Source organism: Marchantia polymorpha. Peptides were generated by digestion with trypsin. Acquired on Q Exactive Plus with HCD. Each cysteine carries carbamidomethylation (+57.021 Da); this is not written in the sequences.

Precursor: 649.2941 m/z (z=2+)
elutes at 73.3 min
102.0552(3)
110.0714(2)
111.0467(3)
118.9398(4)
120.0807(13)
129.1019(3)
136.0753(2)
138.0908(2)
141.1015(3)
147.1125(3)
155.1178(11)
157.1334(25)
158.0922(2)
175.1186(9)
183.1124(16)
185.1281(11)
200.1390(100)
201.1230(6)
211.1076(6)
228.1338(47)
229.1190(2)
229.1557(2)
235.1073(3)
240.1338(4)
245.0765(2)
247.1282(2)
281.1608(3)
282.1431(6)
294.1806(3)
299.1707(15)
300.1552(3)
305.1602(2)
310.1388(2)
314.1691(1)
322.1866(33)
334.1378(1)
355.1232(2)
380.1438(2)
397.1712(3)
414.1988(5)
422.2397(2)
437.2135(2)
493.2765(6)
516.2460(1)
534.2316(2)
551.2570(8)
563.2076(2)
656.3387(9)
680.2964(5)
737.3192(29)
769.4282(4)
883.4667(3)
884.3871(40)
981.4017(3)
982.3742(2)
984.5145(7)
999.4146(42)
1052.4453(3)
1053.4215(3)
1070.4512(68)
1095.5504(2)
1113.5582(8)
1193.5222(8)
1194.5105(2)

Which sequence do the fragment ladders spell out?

The uncharged mass of the precursor at m/z 649.2941 (2+) is 1296.574 Da.

In the y series, reading runs from the C-terminus and begins at water plus a proton (19.018):
y1 175.1186: +156.1008 = R
y2 322.1866: +147.0680 = F
y3 437.2135: +115.0269 = D
y4 551.2570: +114.0435 = N
y5 680.2964: +129.0394 = E
y6 737.3192: +57.0228 = G
y7 884.3871: +147.0679 = F
y8 999.4146: +115.0275 = D
y9 1070.4512: +71.0366 = A
From: last y ion; to: whole peptide (MH+); difference: 227.13 = possibly A + R, or L/I + N, or Q + V (order not shown)

b-ion ladder, read starting at the N-terminus, from a single proton (1.007):
b2 228.1338: +227.1265 = possibly A + R, or L/I + N, or Q + V (order not shown)
b3 299.1707: +71.0369 = A
b4 414.1988: +115.0281 = D

So far the sequence reads [227.1265]ADFGENDFR, with masses in place of the unread parts.

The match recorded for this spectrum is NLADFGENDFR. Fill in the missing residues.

Gap 227.1265 -> NL (227.127)
Its calculated mass is 1296.573 Da, and the precursor gives 1296.574.

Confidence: confident
Fragment annotation: 102.0552 is Imm-E, 120.0807 is Imm-F, 158.0922 is y(1)-NH3, 175.1186 is y(1), 200.1390 is a(2), 211.1076 is b(2)-NH3, 228.1338 is b(2), 281.1608 is b(3)-H2O, 282.1431 is b(3)-NH3, 299.1707 is b(3), 300.1552 is int LAD, 305.1602 is y(2)-NH3, 322.1866 is y(2), 334.1378 is int ADF, 397.1712 is b(4)-NH3, 414.1988 is b(4), 437.2135 is y(3), 534.2316 is y(4)-NH3, 551.2570 is y(4), 680.2964 is y(5), 737.3192 is y(6), 884.3871 is y(7), 981.4017 is y(8)-H2O, 999.4146 is y(8), 1052.4453 is y(9)-H2O, 1053.4215 is y(9)-NH3, 1070.4512 is y(9)
Likely co-fragmented peptide: AIETNLYAQFK, 2+, precursor 649.34. Ions: 147.1125 is y(1), 185.1281 is b(2), 294.1806 is y(2), 314.1691 is b(3), 422.2397 is y(3), 493.2765 is y(4), 656.3387 is y(5), 769.4282 is y(6), 883.4667 is y(7), 984.5145 is y(8), 1113.5582 is y(9)